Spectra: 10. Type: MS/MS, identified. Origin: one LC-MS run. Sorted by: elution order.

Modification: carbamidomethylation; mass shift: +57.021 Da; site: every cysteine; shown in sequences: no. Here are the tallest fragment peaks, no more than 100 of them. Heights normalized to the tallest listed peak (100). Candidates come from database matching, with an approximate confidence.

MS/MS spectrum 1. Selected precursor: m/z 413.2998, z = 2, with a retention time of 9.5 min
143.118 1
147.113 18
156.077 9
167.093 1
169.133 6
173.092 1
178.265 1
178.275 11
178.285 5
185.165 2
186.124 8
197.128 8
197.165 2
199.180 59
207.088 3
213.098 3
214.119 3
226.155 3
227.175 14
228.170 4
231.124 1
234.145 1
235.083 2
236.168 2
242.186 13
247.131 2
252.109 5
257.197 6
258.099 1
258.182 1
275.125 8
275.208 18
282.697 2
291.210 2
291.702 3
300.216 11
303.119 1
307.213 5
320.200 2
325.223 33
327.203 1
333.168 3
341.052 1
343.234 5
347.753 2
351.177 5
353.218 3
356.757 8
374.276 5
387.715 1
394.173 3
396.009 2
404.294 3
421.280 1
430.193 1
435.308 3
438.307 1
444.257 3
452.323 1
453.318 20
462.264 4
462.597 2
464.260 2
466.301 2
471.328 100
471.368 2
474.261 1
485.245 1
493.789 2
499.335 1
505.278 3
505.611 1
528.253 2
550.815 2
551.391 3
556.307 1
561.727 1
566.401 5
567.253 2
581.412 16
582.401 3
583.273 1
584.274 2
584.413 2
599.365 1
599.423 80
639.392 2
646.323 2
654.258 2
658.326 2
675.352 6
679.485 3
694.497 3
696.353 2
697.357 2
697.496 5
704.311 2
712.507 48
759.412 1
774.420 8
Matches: {"ILKPVKK": "99%"}
Backbone bonds with an ion: 6 of 6
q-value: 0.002
Observed mass: 824.585 Da
Peak annotations: 471.328: y4 | 599.423: y5 | 199.180: a2 | 712.507: y6 | 325.223: internal-KPV | 453.318: y4-H2O | 147.113: y1 | 275.208: y2 | 227.175: b2 | 242.186: internal-LK | 300.216: y5^2+ | 356.757: y6^2+ | 197.128: internal-PV | 257.197: y2-H2O | 169.133: internal-PV-CO | 374.276: y3 | 228.170: internal-VK | 404.294: precursor-H2O^2+ | 582.401: y5-NH3 | 291.702: y5-NH3^2+ | 226.155: internal-KP | 551.391: b5 | 679.485: b6 | 236.168: y4^2+ | 452.323: b4 | 438.307: internal-LKPV | 258.182: y2-NH3

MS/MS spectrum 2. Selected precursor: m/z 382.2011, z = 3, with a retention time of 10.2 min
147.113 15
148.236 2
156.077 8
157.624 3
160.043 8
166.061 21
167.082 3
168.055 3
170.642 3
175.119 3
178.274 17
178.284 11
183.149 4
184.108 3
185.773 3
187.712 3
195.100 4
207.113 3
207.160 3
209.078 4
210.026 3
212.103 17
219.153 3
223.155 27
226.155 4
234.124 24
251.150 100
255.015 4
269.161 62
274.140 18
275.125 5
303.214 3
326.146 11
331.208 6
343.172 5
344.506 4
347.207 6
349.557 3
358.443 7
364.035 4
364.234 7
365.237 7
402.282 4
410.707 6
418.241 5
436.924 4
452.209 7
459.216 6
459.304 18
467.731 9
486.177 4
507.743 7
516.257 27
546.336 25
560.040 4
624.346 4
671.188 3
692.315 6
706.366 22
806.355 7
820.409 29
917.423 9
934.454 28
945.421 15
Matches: {"IPNNCSGVRK": "99%"}
Backbone bonds with an ion: 9 of 9
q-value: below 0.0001
Observed mass: 1143.581 Da
Peak annotations: 820.409: y7 | 934.454: y8 | 516.257: y9^2+ | 546.336: y5 | 706.366: y6 | 459.304: y4 | 274.140: y7^3+ | 147.113: y1 | 326.146: internal-PNN | 467.731: y8^2+ | 917.423: y8-NH3 | 507.743: y9-NH3^2+ | 410.707: y7^2+ | 459.216: y8-NH3^2+ | 486.177: internal-PNNC | 402.282: y3 | 344.506: y9^3+ | 183.149: a2 | 303.214: y2

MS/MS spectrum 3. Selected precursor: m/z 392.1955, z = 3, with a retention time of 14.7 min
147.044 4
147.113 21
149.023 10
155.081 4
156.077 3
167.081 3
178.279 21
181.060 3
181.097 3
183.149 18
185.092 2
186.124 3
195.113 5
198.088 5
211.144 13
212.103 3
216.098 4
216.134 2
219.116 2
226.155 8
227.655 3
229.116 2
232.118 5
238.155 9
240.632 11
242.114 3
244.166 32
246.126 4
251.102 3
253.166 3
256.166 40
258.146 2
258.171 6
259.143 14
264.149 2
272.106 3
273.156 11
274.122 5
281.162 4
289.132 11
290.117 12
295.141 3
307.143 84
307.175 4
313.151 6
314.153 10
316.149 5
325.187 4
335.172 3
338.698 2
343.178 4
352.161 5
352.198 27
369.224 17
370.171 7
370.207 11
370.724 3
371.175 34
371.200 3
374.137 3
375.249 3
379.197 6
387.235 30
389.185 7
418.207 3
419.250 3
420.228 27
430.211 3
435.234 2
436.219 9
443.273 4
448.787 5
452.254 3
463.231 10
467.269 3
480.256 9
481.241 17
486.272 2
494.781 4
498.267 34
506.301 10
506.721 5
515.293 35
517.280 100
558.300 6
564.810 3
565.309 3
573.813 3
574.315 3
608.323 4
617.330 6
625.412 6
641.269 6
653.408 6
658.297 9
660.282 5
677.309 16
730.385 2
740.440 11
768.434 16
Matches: {"KGPSQCPLCK": "99%"}
Backbone bonds with an ion: 7 of 9
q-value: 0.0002
Observed mass: 1173.565 Da
Peak annotations: 517.280: y4 | 307.143: y2 | 498.267: b5 | 371.175: internal-CPL | 352.198: b4-H2O | 420.228: y3 | 147.113: y1 | 183.149: internal-PL-CO | 481.241: b5-NH3 | 677.309: y5 | 259.143: y4^2+ | 211.144: internal-PL | 290.117: y2-NH3 | 370.207: b4 | 289.132: y2-H2O | 240.632: b5-H2O^2+ | 658.297: b6 | 480.256: b5-H2O | 370.171: internal-GPSQ | 313.151: internal-PSQ | 641.269: b6-NH3 | 274.122: internal-LC | 660.282: y5-NH3 | 198.088: internal-SQ-H2O | 155.081: internal-GP | 246.126: internal-LC-CO | 216.098: internal-SQ | 167.081: internal-PS-H2O | 186.124: b2 | 242.114: internal-GPS | 295.141: internal-PSQ-H2O | 185.092: internal-PS

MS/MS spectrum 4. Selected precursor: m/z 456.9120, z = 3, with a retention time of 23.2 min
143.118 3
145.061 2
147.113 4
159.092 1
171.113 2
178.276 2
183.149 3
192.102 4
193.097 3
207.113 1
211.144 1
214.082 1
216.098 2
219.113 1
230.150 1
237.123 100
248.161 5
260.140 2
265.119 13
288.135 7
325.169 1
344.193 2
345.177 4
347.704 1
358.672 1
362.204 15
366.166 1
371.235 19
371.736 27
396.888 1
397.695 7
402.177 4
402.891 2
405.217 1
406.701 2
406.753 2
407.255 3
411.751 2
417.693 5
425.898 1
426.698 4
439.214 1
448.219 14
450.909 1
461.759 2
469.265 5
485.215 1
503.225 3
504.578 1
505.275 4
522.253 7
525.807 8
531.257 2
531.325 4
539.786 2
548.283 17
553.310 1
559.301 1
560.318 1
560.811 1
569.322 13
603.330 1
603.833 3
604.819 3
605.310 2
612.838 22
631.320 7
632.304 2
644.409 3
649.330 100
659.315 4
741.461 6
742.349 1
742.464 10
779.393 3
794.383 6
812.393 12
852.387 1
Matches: {"GSSSLDRLYSRK": "90%"}
Backbone bonds with an ion: 7 of 11
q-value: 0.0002
Species: Homo sapiens
Observed mass: 1367.714 Da
Peak annotations: 612.838: y10^2+ | 569.322: y9^2+ | 525.807: y8^2+ | 469.265: y7^2+ | 147.113: y1 | 603.833: y10-H2O^2+ | 411.751: y6^2+ | 145.061: b2 | 560.811: y9-NH3^2+ | 553.310: y4 | 214.082: b3-H2O | 450.909: precursor-H2O^3+ | 560.318: y9-H2O^2+
Another precursor seems to contribute: TYTWNTK (2+), giving 248.161: y2 | 265.119: b2 | 362.204: y3 | 366.166: b3 | 548.283: y4 | 649.330: y5 | 812.393: y6

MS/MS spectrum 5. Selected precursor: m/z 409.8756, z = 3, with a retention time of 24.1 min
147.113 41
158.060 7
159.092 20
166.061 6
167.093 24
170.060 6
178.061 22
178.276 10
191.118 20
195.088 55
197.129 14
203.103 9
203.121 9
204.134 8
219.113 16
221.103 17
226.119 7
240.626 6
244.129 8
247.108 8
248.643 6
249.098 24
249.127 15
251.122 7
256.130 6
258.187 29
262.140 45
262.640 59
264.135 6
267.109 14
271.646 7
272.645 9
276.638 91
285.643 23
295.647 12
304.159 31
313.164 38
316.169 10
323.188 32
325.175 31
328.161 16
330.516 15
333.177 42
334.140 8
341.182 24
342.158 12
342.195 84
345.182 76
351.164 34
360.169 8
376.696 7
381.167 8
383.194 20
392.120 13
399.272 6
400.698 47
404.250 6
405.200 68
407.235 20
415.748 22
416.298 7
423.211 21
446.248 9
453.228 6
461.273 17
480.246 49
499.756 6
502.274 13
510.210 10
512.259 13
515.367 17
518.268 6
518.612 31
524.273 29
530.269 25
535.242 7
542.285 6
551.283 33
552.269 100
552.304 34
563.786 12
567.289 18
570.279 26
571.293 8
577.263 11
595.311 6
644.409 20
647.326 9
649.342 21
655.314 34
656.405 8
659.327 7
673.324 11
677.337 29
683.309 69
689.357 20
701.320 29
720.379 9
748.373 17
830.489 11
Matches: {"TQRGSFAFADK": "99%"}
Backbone bonds with an ion: 8 of 10
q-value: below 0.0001
Species: Homo sapiens
Observed mass: 1226.605 Da
Peak annotations: 480.246: y4 | 262.140: y2 | 333.177: y3 | 147.113: y1 | 551.283: y5 | 677.337: b6 | 530.269: b5 | 167.093: y3^2+ | 649.342: a6 | 748.373: b7 | 512.259: b5-H2O | 502.274: a5 | 563.786: y10^2+ | 720.379: a7 | 244.129: y2-H2O | 659.327: b6-H2O | 240.626: y4^2+ | 499.756: y9^2+

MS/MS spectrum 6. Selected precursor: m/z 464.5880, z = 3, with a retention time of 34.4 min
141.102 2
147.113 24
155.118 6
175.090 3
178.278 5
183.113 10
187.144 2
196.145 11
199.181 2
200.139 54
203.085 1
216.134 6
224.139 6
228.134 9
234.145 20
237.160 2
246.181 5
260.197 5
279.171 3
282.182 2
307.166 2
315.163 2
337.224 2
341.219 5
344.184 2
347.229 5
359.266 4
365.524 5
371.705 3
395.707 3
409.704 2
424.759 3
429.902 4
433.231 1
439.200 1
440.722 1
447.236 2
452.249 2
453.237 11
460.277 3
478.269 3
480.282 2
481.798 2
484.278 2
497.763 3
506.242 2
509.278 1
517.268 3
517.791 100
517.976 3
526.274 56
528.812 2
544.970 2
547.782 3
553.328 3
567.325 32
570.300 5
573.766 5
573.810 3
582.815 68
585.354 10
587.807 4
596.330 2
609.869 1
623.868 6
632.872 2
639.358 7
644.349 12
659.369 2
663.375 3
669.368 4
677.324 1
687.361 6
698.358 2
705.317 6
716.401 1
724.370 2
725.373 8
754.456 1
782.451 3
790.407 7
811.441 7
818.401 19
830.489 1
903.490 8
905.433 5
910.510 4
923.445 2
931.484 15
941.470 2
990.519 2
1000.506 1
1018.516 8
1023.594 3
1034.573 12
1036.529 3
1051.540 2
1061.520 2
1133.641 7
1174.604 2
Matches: {"NLLGTRMQMLSK": "99%"}
Backbone bonds with an ion: 9 of 11
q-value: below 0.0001
Species: Mus musculus
Observed mass: 1390.742 Da
Peak annotations: 582.815: y10^2+ | 526.274: y9^2+ | 200.139: a2 | 147.113: y1 | 234.145: y2 | 228.134: b2 | 639.358: y11^2+ | 216.134: y2-H2O | 347.229: y3 | 341.219: b3 | 497.763: y8^2+ | 478.269: y4 | 517.268: y9-H2O^2+ | 573.810: y10-H2O^2+ | 1051.540: y9 | 447.236: y7^2+

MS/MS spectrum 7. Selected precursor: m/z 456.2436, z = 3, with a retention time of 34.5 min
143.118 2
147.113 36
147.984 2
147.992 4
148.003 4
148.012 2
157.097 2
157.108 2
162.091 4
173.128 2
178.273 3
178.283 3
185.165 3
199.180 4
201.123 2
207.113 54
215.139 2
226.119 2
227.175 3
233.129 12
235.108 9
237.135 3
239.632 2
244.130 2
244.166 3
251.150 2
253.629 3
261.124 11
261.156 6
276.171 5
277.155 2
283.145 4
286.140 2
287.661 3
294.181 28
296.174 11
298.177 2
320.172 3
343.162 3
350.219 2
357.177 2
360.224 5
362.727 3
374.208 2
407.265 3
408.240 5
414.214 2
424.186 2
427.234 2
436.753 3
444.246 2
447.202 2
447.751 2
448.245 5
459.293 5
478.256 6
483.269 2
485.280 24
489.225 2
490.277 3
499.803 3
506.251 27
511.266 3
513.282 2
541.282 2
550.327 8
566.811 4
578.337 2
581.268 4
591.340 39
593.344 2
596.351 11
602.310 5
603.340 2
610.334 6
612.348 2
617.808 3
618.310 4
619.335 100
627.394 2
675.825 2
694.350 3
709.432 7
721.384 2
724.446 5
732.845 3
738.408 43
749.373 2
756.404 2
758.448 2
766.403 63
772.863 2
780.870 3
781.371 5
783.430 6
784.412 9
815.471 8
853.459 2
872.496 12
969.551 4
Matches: {"SFYPYIHVVNK": "99%"}
Backbone bonds with an ion: 10 of 10
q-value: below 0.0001
Species: Homo sapiens
Observed mass: 1365.709 Da
Peak annotations: 207.113: a2 | 147.113: y1 | 485.280: y8^2+ | 872.496: y7 | 596.351: y5 | 235.108: b2 | 709.432: y6 | 261.156: y2 | 610.334: internal-PYIHV | 459.293: y4 | 360.224: y3 | 566.811: y9^2+ | 969.551: y8 | 511.266: internal-PYIH | 436.753: y7^2+ | 350.219: internal-IHV | 374.208: internal-PYI | 424.186: internal-YPY | 513.282: internal-YIHV | 414.214: internal-YIH | 244.130: y2-NH3 | 427.234: y10^3+

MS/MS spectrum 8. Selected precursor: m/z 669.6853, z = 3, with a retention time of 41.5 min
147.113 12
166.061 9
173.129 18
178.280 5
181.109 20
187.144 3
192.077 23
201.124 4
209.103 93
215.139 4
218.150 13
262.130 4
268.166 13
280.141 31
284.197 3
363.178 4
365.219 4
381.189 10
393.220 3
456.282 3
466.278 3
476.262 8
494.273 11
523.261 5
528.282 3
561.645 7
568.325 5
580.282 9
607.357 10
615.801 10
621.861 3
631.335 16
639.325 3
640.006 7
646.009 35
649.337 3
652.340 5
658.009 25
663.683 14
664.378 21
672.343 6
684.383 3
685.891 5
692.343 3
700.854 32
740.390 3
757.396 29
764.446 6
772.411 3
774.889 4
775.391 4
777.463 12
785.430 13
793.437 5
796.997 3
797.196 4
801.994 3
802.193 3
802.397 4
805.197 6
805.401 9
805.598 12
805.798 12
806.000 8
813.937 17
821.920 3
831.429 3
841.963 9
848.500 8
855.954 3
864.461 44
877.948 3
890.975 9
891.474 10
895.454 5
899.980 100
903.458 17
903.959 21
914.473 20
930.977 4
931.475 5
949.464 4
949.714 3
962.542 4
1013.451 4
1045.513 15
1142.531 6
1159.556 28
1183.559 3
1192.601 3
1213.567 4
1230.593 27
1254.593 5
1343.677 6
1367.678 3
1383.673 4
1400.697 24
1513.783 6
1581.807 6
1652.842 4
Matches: {"AHATLLGLANMETRYFAK": "99%"}
Backbone bonds with an ion: 17 of 17
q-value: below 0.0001
Species: Homo sapiens
Observed mass: 2006.034 Da
Peak annotations: 899.980: y16^2+ | 209.103: b2 | 864.461: y15^2+ | 646.009: y17^3+ | 700.854: y12^2+ | 280.141: b3 | 757.396: y13^2+ | 1159.556: y9 | 1230.593: y10 | 1400.697: y12 | 664.378: b7 | 181.109: a2 | 914.473: y7 | 813.937: y14^2+ | 1045.513: y8 | 663.683: precursor-H2O^3+ | 785.430: y6 | 218.150: y2 | 147.113: y1 | 777.463: b8 | 494.273: b5 | 891.474: y16-NH3^2+ | 615.801: y10^2+ | 607.357: b6 | 381.189: b4 | 580.282: y9^2+ | 890.975: y16-H2O^2+ | 848.500: b9 | 476.262: b5-H2O | 1343.677: y11 | 672.343: y11^2+ | 1142.531: y9-NH3 | 1513.783: y13 | 523.261: y8^2+ | 895.454: b16^2+ | 931.475: b17^2+ iso1 | 363.178: b4-H2O | 1213.567: y10-NH3 | 1383.673: y12-NH3 | 962.542: b10 | 201.124: y2-NH3 | 215.139: internal-TL | 365.219: y3 | 930.977: b17^2+ | 262.130: b3-H2O | 855.954: y15-NH3^2+ | 740.390: b14^2+ | 187.144: internal-TL-CO | 466.278: a5 | 393.220: y6^2+ | 684.383: y5 | 284.197: internal-LLG | 528.282: y4 | 821.920: b15^2+ | 692.343: y12-NH3^2+

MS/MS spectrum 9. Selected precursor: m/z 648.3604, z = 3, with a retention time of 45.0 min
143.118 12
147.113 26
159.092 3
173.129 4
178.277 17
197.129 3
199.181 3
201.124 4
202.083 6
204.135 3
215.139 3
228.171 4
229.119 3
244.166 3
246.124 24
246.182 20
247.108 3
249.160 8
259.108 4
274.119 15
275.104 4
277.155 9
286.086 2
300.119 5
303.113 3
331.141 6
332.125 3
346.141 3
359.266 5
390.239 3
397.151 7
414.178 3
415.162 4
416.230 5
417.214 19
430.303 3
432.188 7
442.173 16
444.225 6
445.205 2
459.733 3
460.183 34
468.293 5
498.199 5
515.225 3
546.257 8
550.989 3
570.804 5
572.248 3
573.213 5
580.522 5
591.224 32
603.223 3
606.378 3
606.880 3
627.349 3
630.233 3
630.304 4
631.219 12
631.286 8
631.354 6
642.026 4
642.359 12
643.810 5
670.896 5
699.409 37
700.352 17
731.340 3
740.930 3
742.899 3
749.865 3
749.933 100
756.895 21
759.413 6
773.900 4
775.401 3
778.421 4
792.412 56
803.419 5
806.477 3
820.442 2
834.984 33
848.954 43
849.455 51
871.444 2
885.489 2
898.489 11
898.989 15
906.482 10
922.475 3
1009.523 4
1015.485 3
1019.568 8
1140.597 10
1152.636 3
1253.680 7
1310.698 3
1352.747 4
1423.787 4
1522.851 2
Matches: {"(pyro)-QYGITGENVRGELLALVK": "99%"}
Backbone bonds with an ion: 10 of 17
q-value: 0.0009
Species: Homo sapiens
Observed mass: 1942.059 Da
Peak annotations: 749.933: y14^2+ | 849.455: b16^2+ | 699.409: y13^2+ | 834.984: y16^2+ | 147.113: y1 | 246.182: y2 | 417.214: a4 | 898.989: b17^2+ | 642.359: precursor-H2O^3+ | 546.257: b5 | 359.266: y3 | 670.896: y12^2+ | 275.104: b2 | 228.171: y2-H2O | 430.303: y4 | 247.108: a2 | 740.930: y14-H2O^2+ | 806.477: y15^2+ | 606.880: y11^2+ iso1 | 332.125: b3 | 606.378: y11^2+ | 445.205: b4

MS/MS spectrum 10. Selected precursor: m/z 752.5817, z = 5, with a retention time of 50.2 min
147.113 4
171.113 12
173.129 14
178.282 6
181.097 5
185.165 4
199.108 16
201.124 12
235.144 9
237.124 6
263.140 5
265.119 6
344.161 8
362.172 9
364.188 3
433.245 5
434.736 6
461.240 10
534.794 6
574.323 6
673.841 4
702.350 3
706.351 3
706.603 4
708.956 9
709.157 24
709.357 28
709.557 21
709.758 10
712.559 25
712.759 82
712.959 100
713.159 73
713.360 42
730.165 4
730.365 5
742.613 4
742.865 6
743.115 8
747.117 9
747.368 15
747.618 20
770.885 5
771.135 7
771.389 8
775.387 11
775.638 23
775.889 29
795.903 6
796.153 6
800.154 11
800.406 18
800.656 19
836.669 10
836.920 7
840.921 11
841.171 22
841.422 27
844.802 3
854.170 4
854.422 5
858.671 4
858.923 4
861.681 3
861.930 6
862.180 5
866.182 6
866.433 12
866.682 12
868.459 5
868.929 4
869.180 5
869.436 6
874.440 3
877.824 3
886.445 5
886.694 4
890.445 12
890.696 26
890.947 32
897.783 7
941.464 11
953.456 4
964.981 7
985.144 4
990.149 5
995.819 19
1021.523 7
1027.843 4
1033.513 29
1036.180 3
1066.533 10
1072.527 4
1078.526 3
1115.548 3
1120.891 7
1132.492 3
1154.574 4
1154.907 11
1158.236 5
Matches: {"LSPTYVLYMACRYVLSNQYRPDISPTERTHK": "90%"}
Backbone bonds with an ion: 13 of 30
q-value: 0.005
Species: Homo sapiens
Observed mass: 3757.872 Da
Peak annotations: 712.959: y29^5+ iso2 | 712.759: y29^5+ iso1 | 713.159: y29^5+ iso3 | 1033.513: y25^3+ | 712.559: y29^5+ | 995.819: y24^3+ | 800.406: y13^2+ | 173.129: a2 | 201.124: b2 | 941.464: y23^3+ | 1154.907: y28^3+ iso1 | 1066.533: y26^3+ | 1120.891: y27^3+ | 1021.523: y17^2+ | 897.783: b22^3+ | 964.981: y16^2+ | 434.736: y7^2+ | 534.794: y9^2+ | 868.459: y7 | 1154.574: y28^3+ | 147.113: y1

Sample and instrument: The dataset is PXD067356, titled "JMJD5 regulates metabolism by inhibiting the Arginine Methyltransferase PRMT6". Species in the dataset: Homo sapiens and Mus musculus. The sample: genotype: JMJD5 catalytically dead mutant. Digestion was done with trypsin. Spectra were acquired by HCD fragmentation; the instrument was Orbitrap Fusion Lumos.